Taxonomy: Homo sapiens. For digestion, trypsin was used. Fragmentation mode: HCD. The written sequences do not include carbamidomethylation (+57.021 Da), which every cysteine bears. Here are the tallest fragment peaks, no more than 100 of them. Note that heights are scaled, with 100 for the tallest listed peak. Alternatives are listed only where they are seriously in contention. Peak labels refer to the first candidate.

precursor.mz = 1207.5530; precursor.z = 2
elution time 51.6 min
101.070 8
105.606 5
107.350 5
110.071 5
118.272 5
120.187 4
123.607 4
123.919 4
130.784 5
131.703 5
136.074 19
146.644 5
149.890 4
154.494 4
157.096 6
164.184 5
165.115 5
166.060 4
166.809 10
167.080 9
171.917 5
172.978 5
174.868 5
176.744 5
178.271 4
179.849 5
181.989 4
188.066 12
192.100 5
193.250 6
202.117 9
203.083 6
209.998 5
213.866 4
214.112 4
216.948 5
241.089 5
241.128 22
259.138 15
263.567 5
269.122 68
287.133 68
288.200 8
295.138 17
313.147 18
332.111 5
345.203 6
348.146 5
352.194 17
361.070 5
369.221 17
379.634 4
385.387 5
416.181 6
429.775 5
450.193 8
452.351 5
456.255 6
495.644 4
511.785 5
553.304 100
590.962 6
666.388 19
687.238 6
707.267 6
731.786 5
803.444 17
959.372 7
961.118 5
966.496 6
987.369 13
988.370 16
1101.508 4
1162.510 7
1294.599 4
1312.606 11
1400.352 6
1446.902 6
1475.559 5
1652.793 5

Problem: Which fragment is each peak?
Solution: y3 = 369.22, y4 = 456.26, y5 = 553.30, y6 = 666.39, y7 = 803.44, y8 = 966.50, y10 = 1312.61, b2 = 188.07, b3 = 287.13, b4 = 450.19, y3-NH3 = 352.19, y10-H2O = 1294.60, b3-H2O = 269.12, a3 = 259.14, internal PSQ-H2O = 295.14, internal PSQ = 313.15, Q immonium = 101.07, H immonium = 110.07, Y immonium = 136.07

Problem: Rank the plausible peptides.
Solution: [Carbamyl]-GSVYPSQPAGDCWYHIPSPPR (0.99)

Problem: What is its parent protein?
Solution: Tectonin beta-propeller repeat-containing protein 1 (TECPR1, Q7Z6L1), residues 1013 to 1033.

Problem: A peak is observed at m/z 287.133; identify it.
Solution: The ion b3 gives the peak at m/z 287.133; it corresponds to the first 3 residues (GSV), charge 1+.

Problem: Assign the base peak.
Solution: m/z 553.304 = y5; the last 5 residues (PSPPR), charge 1+.

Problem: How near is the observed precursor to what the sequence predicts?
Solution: Calculation gives m/z 1207.5528, hence an error of +0.2 ppm.